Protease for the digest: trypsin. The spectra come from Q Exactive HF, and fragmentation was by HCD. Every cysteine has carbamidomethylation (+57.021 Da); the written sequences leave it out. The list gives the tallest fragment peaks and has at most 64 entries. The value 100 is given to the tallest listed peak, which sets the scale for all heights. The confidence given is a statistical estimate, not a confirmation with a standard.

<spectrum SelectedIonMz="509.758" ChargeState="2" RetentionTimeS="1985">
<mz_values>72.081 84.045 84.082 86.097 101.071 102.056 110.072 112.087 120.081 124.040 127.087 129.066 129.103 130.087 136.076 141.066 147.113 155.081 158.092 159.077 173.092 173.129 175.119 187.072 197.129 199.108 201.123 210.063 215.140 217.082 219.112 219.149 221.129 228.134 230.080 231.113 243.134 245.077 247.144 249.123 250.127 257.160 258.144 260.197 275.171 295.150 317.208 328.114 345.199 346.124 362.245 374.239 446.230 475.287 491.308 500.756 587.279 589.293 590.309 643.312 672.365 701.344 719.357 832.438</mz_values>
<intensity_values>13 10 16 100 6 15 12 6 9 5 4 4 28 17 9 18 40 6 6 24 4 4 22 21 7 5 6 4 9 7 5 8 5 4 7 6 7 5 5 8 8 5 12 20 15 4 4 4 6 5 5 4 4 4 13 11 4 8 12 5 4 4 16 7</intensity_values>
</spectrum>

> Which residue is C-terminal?
Lysine (K)

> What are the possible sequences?
GEIEDTVQK
How sure: 99%
Other possibilities: nothing close

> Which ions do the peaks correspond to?
72.08: immonium V; 84.05: immonium E-H2O; 84.08: immonium K-NH3; 86.10: immonium L/I; 101.07: immonium Q; 102.06: immonium E; 129.10: y1-H2O; 130.09: y1-NH3; 147.11: y1; 159.08: a2; 173.13: int. TV-CO; 187.07: b2; 201.12: int. TV; 215.14: int. EI-CO; 217.08: int. DT; 228.13: int. VQ; 243.13: int. EI; 245.08: int. ED; 257.16: y2-H2O; 258.14: y2-NH3; 275.17: y2; 328.11: int. EDT-H2O; 346.12: int. EDT; 374.24: y3; 475.29: y4; 500.76: prec-H2O 2+; 590.31: y5; 701.34: y6-H2O; 719.36: y6; 832.44: y7